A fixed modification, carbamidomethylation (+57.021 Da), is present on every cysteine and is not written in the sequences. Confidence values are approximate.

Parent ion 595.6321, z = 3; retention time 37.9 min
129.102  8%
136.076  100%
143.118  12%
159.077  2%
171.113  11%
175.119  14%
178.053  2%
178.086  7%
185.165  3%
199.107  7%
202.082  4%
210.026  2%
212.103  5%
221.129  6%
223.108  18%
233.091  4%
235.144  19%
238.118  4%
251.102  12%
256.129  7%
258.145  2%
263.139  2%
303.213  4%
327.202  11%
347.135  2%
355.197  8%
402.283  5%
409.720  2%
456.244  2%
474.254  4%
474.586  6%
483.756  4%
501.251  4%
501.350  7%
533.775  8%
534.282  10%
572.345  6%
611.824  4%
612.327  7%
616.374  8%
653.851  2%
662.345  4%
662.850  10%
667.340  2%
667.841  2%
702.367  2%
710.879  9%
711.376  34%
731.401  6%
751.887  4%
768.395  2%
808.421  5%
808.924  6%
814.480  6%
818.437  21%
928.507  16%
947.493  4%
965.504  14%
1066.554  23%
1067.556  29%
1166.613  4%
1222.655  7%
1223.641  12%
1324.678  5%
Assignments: 175.12 y1 +R | 303.21 y2 +K | 402.28 y3 +V | 501.35 y4 +V | 616.37 y5 +D | 731.40 y6 +D | 818.44 y7 +S | 409.72 y7(2+) | 965.50 y8 +F | 1066.55 y9 +T | 533.78 y9(2+) | 1222.66 y11 +GV | 611.82 y11(2+) | 662.35 y12(2+) +T | 710.88 y13(2+) +P | 251.10 b2 +YS | 947.49 y8-18 | 474.25 y8-18(2+) | 702.37 y13-17(2+) | 233.09 b2-18 | 347.14 b3-18 | 223.11 a2 | 159.08 TG internal | 171.11 PT-28 internal | 199.11 PT internal | 202.08 SN internal | 212.10 NP internal | 238.12 PTG-18 internal | 256.13 PTG internal | 258.15 TGV internal | 355.20 PTGV internal | 456.24 PTGVT internal | 136.08 imm(Y) | 1067.56 y9+i
Hits:
1. YSNPTGVTFSDDVVKR [secure, 99%]
Modified residues: none
Elemental formula: C78H121N21O27
Intensity explained: 62%
Bond coverage: 13 of 15
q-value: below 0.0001
Protein: Aminotransferase (RAM_12395, A0A9R0NUL8)
Taxon: Amycolatopsis mediterranei
Measured neutral mass: 1783.874 Da
Residues whose order the peaks leave open: Y1-S2, G6-V7

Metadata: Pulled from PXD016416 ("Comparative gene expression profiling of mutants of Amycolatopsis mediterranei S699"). Species of origin: Amycolatopsis mediterranei S699. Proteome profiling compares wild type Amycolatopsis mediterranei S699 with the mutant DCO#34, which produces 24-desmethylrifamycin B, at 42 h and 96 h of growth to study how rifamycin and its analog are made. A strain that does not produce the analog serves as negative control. Experimental condition: material: cells. Enzymatic digestion was performed using trypsin. MS used: Q Exactive.